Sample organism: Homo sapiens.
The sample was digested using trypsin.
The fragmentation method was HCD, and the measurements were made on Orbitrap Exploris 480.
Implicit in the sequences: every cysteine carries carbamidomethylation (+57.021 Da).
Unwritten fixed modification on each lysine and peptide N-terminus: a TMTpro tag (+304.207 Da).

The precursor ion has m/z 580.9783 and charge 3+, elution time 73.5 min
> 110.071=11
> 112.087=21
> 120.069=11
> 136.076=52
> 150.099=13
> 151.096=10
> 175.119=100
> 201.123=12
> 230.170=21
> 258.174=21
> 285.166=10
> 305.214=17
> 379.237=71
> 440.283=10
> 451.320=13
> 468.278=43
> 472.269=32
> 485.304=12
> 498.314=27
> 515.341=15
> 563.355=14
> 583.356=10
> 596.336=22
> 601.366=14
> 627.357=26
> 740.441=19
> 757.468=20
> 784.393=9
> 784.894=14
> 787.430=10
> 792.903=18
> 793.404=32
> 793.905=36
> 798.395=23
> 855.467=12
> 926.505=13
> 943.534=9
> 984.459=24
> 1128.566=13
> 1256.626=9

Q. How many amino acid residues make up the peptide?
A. Residues: 12.

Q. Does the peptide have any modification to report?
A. No, nothing to report.

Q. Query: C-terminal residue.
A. It is arginine (R).

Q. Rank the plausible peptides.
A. YQSDADLEALRR (confident)

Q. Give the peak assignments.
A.
m/z 112.087: R-NH3 immonium
m/z 136.076: Y immonium
m/z 175.119: y1
m/z 258.174: y4++
m/z 305.214: intact tag
m/z 379.237: y6++
m/z 440.283: a1
m/z 468.278: b1
m/z 472.269: y8++
m/z 498.314: y4-NH3
m/z 515.341: y4
m/z 596.336: b2
m/z 627.357: y5-NH3
m/z 740.441: y6-NH3
m/z 757.468: y6
m/z 798.395: b4
m/z 855.467: y7-NH3
m/z 926.505: y8-NH3
m/z 943.534: y8
m/z 984.459: b6
m/z 1128.566: y10-NH3
m/z 1256.626: y11-NH3

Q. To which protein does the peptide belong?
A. Apoptosis-stimulating of p53 protein 1 (PPP1R13B, Q96KQ4), residues 685 to 696.

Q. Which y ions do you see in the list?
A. y1, y4, y6 and y8.